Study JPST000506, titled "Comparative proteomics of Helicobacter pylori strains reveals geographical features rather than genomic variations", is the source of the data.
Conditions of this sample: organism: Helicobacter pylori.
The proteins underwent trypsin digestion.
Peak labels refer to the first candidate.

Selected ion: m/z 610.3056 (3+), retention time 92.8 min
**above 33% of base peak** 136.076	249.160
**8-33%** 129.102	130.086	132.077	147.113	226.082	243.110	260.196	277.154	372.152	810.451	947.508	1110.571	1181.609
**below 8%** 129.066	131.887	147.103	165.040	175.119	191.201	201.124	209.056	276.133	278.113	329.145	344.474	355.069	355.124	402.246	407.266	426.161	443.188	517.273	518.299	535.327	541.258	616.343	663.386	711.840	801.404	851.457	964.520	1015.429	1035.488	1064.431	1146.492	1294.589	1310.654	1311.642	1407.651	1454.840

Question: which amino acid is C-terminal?
K, lysine.

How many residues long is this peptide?
Its length is 14 residues.

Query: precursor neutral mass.
The value is 1827.895 Da, the product of (m/z − 1.00728) and 3.

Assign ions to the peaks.
147.113 [y1] | 260.196 [y2] | 407.266 [y3] | 535.327 [y4] | 663.386 [y5] | 810.451 [y6] | 947.508 [y7] | 1110.571 [y8] | 1181.609 [y9] | 1310.654 [y10] | 277.154 [b2] | 1294.589 [b10] | 129.102 [y1-H2O] | 130.086 [y1-NH3] | 518.299 [y4-NH3] | 249.160 [a2] | 243.110 [int(NQ)] | 276.133 [int(FQ)] | 278.113 [int(YN)] | 329.145 [int(QEA)] | 372.152 [int(NQE)] | 443.188 [int(NQEA)] | 517.273 [int(QQFL)] | 136.076 [immonium Y]

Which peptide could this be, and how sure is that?
IYNQEAYHFQQFLK (0.99)

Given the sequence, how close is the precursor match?
Calculated m/z: 610.3054; error: +0.3 ppm.